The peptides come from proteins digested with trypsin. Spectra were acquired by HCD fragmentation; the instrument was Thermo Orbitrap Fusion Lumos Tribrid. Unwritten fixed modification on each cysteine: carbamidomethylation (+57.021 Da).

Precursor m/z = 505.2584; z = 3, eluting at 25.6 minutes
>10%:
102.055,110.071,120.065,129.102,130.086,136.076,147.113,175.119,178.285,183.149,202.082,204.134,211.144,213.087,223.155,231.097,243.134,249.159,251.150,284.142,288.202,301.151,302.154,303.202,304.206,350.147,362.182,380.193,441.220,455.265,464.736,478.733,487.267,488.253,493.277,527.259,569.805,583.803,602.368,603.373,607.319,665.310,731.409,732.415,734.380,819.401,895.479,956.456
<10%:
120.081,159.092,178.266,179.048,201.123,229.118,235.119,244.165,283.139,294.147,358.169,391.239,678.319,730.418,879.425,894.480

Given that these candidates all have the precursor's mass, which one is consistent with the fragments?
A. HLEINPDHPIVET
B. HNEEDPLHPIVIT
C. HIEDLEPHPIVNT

HLEINPDHPIVET, choice A. Matching b and y ions: 10 for A, 1 for B and 3 for C.

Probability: 99%
Fragment assignments:
102.055,y1-H2O
110.071,immonium H
120.065,y1
223.155,a2
231.097,y2-H2O
251.150,b2
350.147,internal PDH
362.182,b3-H2O
380.193,b3
478.733,b8^2
493.277,b4
527.259,b9^2
583.803,b10^2
607.319,b5
819.401,b7
956.456,b8